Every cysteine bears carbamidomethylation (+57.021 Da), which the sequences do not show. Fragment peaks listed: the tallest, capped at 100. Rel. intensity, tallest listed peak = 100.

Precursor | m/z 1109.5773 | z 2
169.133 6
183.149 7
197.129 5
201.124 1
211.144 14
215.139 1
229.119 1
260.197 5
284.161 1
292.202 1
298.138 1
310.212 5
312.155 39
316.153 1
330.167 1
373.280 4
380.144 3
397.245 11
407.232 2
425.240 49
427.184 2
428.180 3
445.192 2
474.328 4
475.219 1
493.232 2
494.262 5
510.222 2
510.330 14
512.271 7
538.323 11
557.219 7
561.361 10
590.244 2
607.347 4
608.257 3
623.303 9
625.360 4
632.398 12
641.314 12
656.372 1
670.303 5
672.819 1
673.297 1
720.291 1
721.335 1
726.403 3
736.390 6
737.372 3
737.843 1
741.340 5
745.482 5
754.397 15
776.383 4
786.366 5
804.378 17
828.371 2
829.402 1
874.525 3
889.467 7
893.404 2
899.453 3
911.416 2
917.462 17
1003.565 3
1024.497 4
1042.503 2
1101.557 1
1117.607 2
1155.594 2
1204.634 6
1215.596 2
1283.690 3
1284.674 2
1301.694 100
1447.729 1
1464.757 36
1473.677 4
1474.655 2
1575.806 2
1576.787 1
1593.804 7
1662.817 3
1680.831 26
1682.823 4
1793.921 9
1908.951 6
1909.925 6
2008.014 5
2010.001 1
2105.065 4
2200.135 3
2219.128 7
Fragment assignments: 260.197 = y2 +LK; 373.280 = y3 +L; 474.328 = y4 +T; 561.361 = y5 +S; 632.398 = y6 +A; 745.482 = y7 +I; 874.525 = y8 +E; 1003.565 = y9 +E; 1117.607 = y10 +N; 1204.634 = y11 +S; 1301.694 = y12 +P; 1464.757 = y13 +Y; 1593.804 = y14 +E; 1680.831 = y15 +S; 1793.921 = y16 +L; 1908.951 = y17 +D; 2008.014 = y18 +V; 2105.065 = y19 +P; 211.144 = b2 +IP; 310.212 = b3 +V; 425.240 = b4 +D; 538.323 = b5 +L; 625.360 = b6 +S; 754.397 = b7 +E; 917.462 = b8 +Y; 1215.596 = b11 +PSN; 1473.677 = b13 +EE; 1283.690 = y12-18; 1284.674 = y12-17; 1447.729 = y13-17; 1576.787 = y14-17; 1662.817 = y15-18; 292.202 = b3-18; 407.232 = b4-18; 607.347 = b6-18; 736.390 = b7-18; 899.453 = b8-18; 183.149 = a2; 397.245 = a4; 510.330 = a5; 726.403 = a7; 889.467 = a8; 169.133 = internal-PV-28; 197.129 = internal-PV; 201.124 = internal-LS; 215.139 = internal-TL; 229.119 = internal-DL; 298.138 = internal-DLS-18; 312.155 = internal-PVD; 316.153 = internal-DLS; 330.167 = internal-LSE; 380.144 = internal-SEY; 428.180 = internal-PSNE; 445.192 = internal-DLSE; 493.232 = internal-LSEY; 512.271 = internal-PVDLS; 557.219 = internal-PSNEE; 641.314 = internal-PVDLSE; 670.303 = internal-PSNEEI
Candidate sequences:
1. IPVDLSEYPSNEEIASTLLK (0.99)
PTMs: none; Share of listed intensity explained: 83%; Backbone bonds with an ion: 18 of 19; Neutral mass: 2217.140 Da

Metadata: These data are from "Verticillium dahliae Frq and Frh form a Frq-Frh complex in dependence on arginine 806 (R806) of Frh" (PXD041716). The sample was taken from Verticillium dahliae JR2. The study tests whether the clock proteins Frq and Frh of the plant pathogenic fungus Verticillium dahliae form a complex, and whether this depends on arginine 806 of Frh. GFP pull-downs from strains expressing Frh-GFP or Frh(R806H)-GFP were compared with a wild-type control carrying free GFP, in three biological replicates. Experimental condition: strain: JR2; material: mycelium; medium: simulated xylem medium; time: 2 days; extract: GFP pull-down eluate. Protein cleavage by trypsin. Run on Q Exactive HF. Where isotope peaks gave a fragment's charge, it was converted to its singly charged m/z.